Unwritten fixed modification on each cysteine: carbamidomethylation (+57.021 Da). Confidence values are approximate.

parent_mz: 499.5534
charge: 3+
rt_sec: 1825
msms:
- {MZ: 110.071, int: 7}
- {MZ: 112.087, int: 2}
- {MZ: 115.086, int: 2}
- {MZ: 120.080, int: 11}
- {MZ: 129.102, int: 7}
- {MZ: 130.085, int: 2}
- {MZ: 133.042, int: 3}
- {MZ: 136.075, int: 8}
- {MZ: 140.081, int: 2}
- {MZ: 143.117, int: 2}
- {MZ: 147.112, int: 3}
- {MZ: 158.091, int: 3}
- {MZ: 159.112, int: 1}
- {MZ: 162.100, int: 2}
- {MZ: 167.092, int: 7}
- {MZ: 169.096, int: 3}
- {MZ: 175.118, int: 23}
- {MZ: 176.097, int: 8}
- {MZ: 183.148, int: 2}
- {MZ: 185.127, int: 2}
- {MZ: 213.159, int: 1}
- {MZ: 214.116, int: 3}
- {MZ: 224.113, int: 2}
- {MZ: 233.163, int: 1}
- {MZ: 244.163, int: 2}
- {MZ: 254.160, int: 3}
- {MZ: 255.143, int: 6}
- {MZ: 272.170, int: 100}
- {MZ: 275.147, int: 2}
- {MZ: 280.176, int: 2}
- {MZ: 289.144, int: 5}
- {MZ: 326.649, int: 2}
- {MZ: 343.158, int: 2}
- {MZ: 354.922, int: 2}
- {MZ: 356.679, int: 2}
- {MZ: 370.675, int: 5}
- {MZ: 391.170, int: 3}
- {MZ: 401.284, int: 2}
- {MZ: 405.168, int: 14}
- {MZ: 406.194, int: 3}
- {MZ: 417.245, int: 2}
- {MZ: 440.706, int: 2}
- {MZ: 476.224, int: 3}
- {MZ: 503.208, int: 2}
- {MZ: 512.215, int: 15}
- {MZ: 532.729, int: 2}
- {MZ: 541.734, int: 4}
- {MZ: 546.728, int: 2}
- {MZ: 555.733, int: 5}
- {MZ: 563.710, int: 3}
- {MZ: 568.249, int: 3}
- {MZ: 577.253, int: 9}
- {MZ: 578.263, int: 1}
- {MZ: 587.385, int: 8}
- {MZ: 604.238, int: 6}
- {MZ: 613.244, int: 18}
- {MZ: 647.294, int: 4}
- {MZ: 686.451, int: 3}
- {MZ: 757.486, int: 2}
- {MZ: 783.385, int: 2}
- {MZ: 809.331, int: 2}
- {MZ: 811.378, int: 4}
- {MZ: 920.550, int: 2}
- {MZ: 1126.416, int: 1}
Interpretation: VNEISVEVDSDPR with a calcium ion in place of two protons (+37.947 Da) (unlocalised) (0.40)
Measured neutral mass: 1495.638 Da
Peaks accounted for: 112.087 Imm-R-17; 158.091 y1-17; 175.118 y1; 214.116 b2; 254.160 y2-18; 255.143 y2-17; 272.170 y2; 343.158 b3; 809.331 b7

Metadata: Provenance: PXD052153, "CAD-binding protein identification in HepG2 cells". Sample from Homo sapiens. Sample conditions: strain: HepG2; material: cell lysate; genotype: stable expression of FLAG-tagged CAD; treatment: pull-down with bait FLAG-CAD; extract: anti-FLAG M2 affinity purification, on-bead tryptic digest. The protease here was trypsin. How were the spectra acquired? On Q Exactive, using HCD.